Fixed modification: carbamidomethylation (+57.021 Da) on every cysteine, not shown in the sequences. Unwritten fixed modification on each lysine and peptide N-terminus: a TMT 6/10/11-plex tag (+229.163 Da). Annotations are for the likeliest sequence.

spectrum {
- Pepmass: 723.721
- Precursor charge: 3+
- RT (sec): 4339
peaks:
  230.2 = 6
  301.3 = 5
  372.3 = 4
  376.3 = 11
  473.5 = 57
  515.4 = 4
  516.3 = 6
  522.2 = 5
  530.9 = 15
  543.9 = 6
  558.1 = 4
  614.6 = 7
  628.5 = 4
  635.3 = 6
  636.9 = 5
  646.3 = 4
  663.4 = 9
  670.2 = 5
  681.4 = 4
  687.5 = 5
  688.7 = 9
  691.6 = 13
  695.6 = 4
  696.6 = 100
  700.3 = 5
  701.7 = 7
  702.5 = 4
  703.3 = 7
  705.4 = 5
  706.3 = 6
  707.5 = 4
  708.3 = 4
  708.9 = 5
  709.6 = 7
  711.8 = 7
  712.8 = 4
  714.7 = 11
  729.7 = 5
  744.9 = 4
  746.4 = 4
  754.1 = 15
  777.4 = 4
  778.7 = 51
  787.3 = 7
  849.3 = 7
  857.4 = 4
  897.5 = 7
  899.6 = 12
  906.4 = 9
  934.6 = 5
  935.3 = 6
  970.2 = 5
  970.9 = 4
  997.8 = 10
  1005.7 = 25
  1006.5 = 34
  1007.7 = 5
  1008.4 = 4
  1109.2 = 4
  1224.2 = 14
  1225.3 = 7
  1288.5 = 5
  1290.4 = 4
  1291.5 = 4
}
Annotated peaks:
y1	376.3
y4	746.4
y6^2	473.5
y7^2	530.9
y10^2	696.6
y14^2	899.6
y15^2	935.3
b1	301.3
b2	372.3
b4	516.3
b5	663.4
b6	778.7
b15^2	897.5
y2-NH3	515.4
y3-NH3	628.5
y11^2 or b13-H2O^2	754.1
Potential peptides: {"AASGFN[Deamidated]AMEDAQTLRK": 0.98}
Chemical formula: C87[13C]8H155N23[15N]2O30S | Calculated monoisotopic mass: 2168.1301 Da | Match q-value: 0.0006 | Protein match: Annexin A4 (ANXA4, P09525) | Protein's organism: Homo sapiens | Observed mass: 2168.141 Da

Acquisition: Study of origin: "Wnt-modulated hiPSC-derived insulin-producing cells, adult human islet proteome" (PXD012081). The sample was prepared from Homo sapiens. Sample details: run type: fraction series; material: hiPSC-derived pancreatic endocrine cells and adult pancreatic islets (mixed in TMT pool); extract: basic pH reversed-phase peptide fraction. Proteolytic enzyme: trypsin. The measurements used Orbitrap Fusion as the mass spectrometer and CID for fragmentation. The fragment scans are low resolution (about ±0.5 m/z).